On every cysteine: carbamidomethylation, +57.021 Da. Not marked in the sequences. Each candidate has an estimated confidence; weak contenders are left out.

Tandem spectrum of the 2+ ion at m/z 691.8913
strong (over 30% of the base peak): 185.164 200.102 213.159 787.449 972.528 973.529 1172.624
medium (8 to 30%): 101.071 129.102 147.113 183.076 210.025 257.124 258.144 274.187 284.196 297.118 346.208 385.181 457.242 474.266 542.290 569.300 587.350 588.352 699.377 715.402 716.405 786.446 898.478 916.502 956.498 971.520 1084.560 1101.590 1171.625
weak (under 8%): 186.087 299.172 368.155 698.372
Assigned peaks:
147.11  y1+ +K
346.21  y3+ +AQ
474.27  y4+ +Q
587.35  y5+ +L
715.40  y6+ +Q
786.45  y7+ +A
971.52  y9+ +GQ
213.16  b2+ +IV
284.20  b3+ +A
129.10  y1-H2O+
258.14  y2-NH3+
457.24  y4-NH3+
185.16  a2+
257.12  internal AQG
299.17  internal VAQ
385.18  internal AQGQ
101.07  imm. Q
Sequence: IVAQGQAQLQAQK
P(correct): 0.99
Mods: none
Molecular formula: C59H103N19O19
Precursor mass error: +0.2 ppm
Explained intensity: 43%
Protein: ATP synthase subunit b (atpF, A0A9R0P567)
Residues: 119-131
Neutral mass: 1381.768 Da
Order taken from the database: I1-V2, G5-Q6, A11-Q12

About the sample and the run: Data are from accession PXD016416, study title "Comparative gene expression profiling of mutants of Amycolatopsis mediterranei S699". The sample originates from Amycolatopsis mediterranei S699. The sample: material: cells. The protease used was trypsin. What were the spectra measured on? Q Exactive.